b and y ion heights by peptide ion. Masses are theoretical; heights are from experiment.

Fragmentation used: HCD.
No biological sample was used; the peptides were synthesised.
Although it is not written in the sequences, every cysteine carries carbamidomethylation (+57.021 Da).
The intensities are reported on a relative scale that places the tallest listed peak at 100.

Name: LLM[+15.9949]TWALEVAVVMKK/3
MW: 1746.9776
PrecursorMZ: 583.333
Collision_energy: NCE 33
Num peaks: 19
147.113 100 y(1)
159.091 40 immonium W
227.175 91 b(2)
275.208 27 y(2)
387.749 25 y(7)^2+
406.248 33 y(3)
505.317 72 y(4)
604.385 57 y(5)
661.338 25 b(5)
675.422 100 y(6)
732.375 60 b(6)
761.412 45 y(13)^2+
774.491 70 y(7)
817.954 60 y(14)^2+
845.459 32 b(7)
903.533 75 y(8)
974.502 25 b(8)
1016.617 53 y(9)
1087.654 43 y(10)

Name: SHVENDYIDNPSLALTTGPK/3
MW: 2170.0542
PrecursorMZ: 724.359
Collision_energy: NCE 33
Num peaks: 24
147.113 13 y(1)
225.098 41 b(2)
244.166 36 y(2)
301.187 83 y(3)
324.167 31 b(3)
341.643 4 b(6)^2+
402.235 100 y(4)
423.175 5 b(7)^2+
453.209 18 b(4)
492.790 36 y(10)^2+
503.282 24 y(5)
567.252 14 b(5)
616.366 26 y(6)
682.279 74 b(6)
687.404 59 y(7)
800.488 34 y(8)
845.342 65 b(7)
887.520 39 y(9)
958.427 16 b(8)
984.572 49 y(10)
1073.453 21 b(9)
1098.615 7 y(11)
1187.496 18 b(10)
1213.642 11 y(12)

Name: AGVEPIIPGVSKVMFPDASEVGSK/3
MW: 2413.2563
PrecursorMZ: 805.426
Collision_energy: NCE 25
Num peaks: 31
129.066 1 b(2)
147.113 1 y(1)
228.134 28 b(3)
234.145 1 y(2)
291.166 2 y(3)
357.177 37 b(4)
390.235 2 y(4)
445.217 6 y(9)^2+
454.230 2 b(5)
518.751 2 y(10)^2+
567.314 7 b(6)
606.309 1 y(6)
624.372 1 b(13)^2+
677.346 3 y(7)
680.398 18 b(7)
689.892 2 b(14)^2+
697.853 1 y(13)^2+
763.426 2 b(15)^2+
792.373 1 y(8)
819.414 4 y(16)^2+
867.940 100 y(17)^2+
889.426 17 y(9)
924.482 15 y(18)^2+
981.024 6 y(19)^2+
1029.551 100 y(20)^2+
1036.495 8 y(10)
1094.072 9 y(21)^2+
1167.535 5 y(11)
1266.604 3 y(12)
1378.776 1 b(14)
1734.873 2 y(17)

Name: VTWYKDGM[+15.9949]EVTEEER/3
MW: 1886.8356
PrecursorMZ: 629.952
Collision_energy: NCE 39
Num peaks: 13
175.119 100 y(1)
201.123 55 b(2)
304.162 50 y(2)
433.204 29 y(3)
562.247 27 y(4)
663.294 97 y(5)
669.796 10 y(11)^2+
751.327 13 y(12)^2+
762.363 25 y(6)
891.405 19 y(7)
997.445 8 b(8)
1038.441 10 y(8)
1210.489 14 y(10)

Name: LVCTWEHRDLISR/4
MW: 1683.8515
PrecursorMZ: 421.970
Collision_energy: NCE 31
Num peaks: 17
175.119 8 y(1)
213.160 9 b(2)
262.151 6 y(2)
375.235 7 y(3)
380.227 15 y(6)^2+
404.548 4 y(9)^3+
438.230 5 y(10)^3+
448.757 55 y(7)^2+
488.319 12 y(4)
491.574 68 y(11)^3+
513.278 41 y(8)^2+
524.596 12 y(12)^3+
599.277 2 b(9)^2+
603.346 4 y(5)
606.318 92 y(9)^2+
656.841 100 y(10)^2+
736.857 55 y(11)^2+

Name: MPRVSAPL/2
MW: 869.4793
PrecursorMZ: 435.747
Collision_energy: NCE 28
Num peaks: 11
132.102 1 y(1)
229.155 70 y(2)
286.155 1 b(5)^2+
300.192 2 y(3)
321.673 2 b(6)^2+
370.200 4 b(7)^2+
385.202 2 b(3)
484.270 1 b(4)
571.302 6 b(5)
642.339 100 b(6)
739.446 19 y(7)

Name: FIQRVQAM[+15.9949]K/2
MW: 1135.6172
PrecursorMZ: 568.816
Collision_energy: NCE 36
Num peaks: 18
147.113 62 y(1)
261.160 27 b(2)
294.148 35 y(2)
365.185 27 y(3)
386.727 17 b(6)^2+
389.218 4 b(3)
422.245 17 b(7)^2+
438.740 9 y(7)^2+
493.244 5 y(4)
495.282 15 y(8)^2+
545.319 36 b(4)
644.388 32 b(5)
748.413 16 y(6)
772.446 88 b(6)
843.484 100 b(7)
876.472 57 y(7)
989.556 4 y(8)
990.519 20 b(8)

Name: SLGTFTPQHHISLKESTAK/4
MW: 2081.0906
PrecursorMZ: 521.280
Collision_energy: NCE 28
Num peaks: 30
147.113 5 y(1)
201.123 31 b(2)
218.150 2 y(2)
258.145 4 b(3)
359.193 1 b(4)
406.230 4 y(4)
417.567 1 y(11)^3+
432.245 2 y(8)^2+
488.787 3 y(9)^2+
492.604 23 y(13)^3+
526.286 15 y(14)^3+
535.272 3 y(5)
553.773 1 b(10)^2+
557.317 5 y(10)^2+
575.309 16 y(15)^3+
608.992 11 y(16)^3+
610.315 3 b(11)^2+
622.323 55 b(17)^3+
625.846 12 y(11)^2+
627.999 88 y(17)^3+
663.367 4 y(6)
689.875 5 y(12)^2+
738.402 100 y(13)^2+
776.451 2 y(7)
788.926 38 y(14)^2+
862.460 22 y(15)^2+
863.483 24 y(8)
976.567 4 y(9)
1113.626 3 y(10)
1250.685 1 y(11)